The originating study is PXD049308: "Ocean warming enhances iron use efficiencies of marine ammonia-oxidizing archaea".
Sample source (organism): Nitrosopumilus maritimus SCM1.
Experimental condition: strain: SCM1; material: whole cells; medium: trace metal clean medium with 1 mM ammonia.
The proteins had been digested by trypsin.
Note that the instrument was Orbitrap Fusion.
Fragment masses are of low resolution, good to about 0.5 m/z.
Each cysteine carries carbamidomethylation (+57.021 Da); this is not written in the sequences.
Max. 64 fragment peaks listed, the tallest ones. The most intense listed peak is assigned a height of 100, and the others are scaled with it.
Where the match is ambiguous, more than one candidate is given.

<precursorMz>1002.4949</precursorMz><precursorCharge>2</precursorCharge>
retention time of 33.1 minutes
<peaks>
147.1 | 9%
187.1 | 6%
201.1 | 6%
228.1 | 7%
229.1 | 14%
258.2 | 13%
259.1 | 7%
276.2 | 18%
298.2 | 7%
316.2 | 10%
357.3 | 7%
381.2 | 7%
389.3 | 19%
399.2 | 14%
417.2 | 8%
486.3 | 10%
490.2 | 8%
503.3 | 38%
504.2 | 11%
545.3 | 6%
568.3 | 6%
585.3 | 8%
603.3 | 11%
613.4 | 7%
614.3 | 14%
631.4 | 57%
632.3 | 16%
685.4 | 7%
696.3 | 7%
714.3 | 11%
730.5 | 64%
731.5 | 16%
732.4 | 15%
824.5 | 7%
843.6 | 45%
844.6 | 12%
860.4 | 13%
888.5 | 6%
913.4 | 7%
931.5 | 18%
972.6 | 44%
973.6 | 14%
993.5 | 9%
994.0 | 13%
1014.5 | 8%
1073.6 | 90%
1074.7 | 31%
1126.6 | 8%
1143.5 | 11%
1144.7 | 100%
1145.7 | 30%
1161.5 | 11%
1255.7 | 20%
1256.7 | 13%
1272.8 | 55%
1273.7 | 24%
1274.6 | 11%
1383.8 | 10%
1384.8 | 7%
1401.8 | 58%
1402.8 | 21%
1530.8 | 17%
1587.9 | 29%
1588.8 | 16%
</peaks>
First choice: LDSTGEEQATEIVQNIEK (prob. 0.99)
Modified residues: none | Elemental formula: C83H138N22O35 | Matched intensity: 91% | Backbone bonds with an ion: 16 of 17 | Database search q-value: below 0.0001 | From protein: Uncharacterized protein (Nmar_0999, A9A3G3) | Location: 367-384 | Precursor neutral mass: 2002.975 Da | Residues whose order the peaks leave open: L1-D2
Labelled peaks: y1 at 147.1 | y2 at 276.2 | y3 at 389.3 | y4 at 503.3 | y5 at 631.4 | y6 at 730.5 | y7 at 843.6 | y8 at 972.6 | y9 at 1073.6 | y10 at 1144.7 | y11 at 1272.8 | y12 at 1401.8 | y13 at 1530.8 | y14 at 1587.9 | y16 2+ at 888.5 | b2 at 229.1 | b3 at 316.2 | b4 at 417.2 | b6 at 603.3 | b7 at 732.4 | b8 at 860.4 | b9 at 931.5 | b11 at 1161.5 | y2-H2O at 258.2 | y4-NH3 at 486.3 | y5-H2O at 613.4 | y5-NH3 at 614.3 | y10-H2O at 1126.6 | y11-NH3 at 1255.7 | y12-H2O at 1383.8 | b3-H2O at 298.2 | b4-H2O at 399.2 | b6-H2O at 585.3 | b7-H2O at 714.3 | b9-H2O at 913.4 | b10-H2O at 1014.5 | b11-H2O at 1143.5 | a2 at 201.1 | p-H2O 2+ at 993.5 | y4 M+1 at 504.2 | y5 M+1 at 632.3 | y6 M+1 at 731.5 | y7 M+1 at 844.6 | y8 M+1 at 973.6 | y9 M+1 at 1074.7 | y10 M+1 at 1145.7 | y11-NH3 M+1 at 1256.7 | y11 M+1 at 1273.7 | y12 M+1 at 1402.8 | y14 M+1 at 1588.8